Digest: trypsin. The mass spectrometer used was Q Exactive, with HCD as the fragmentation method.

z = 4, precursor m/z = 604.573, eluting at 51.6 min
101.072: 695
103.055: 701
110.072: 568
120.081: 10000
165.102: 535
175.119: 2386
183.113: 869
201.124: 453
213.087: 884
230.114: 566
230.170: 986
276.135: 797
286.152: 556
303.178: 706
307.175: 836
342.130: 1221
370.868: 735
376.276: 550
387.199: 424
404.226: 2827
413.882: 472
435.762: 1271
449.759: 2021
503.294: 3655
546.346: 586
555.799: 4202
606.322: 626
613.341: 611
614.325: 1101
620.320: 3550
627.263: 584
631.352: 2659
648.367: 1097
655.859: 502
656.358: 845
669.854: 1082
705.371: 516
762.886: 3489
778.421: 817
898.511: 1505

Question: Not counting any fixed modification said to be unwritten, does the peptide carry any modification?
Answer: Yes. Modification entry: a TMT 6/10/11-plex tag on the N-terminus.

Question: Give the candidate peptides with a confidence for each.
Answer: (tmt)-FRDLHPDEVADLFQVTQR (99%)

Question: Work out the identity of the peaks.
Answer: {"immonium F": 120.081, "b7++": 555.799, "y4+": 503.294, "b8++": 620.320, "b11++": 762.886, "y3+": 404.226, "y5+": 631.352, "y1+": 175.119, "b5++": 449.759, "b5+": 898.511, "int(PDE)": 342.130, "y5-NH3+": 614.325, "b3+": 648.367, "b9++": 669.854, "whole tag": 230.170, "int(PD)": 213.087, "int(VT-H2O)": 183.113, "y5-H2O++": 307.175, "y6+": 778.421, "int(FQ)": 276.135, "b7+++": 370.868, "y2+": 303.178, "immonium Q": 101.072, "y5-H2O+": 613.341, "int(PDEVAD)": 627.263, "immonium H": 110.072, "int(TQ)": 230.114, "y2-NH3+": 286.152, "b10++": 705.371, "b8+++": 413.882, "int(VT)": 201.124, "y3-NH3+": 387.199}

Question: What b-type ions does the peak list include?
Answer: b3, b5, b7, b8, b9, b10 and b11.

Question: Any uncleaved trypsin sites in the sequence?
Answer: Uncut after R2; total 1.

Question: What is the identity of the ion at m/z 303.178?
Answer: Peak m/z 303.178 -> y2+: the last 2 residues (QR), charge 1+.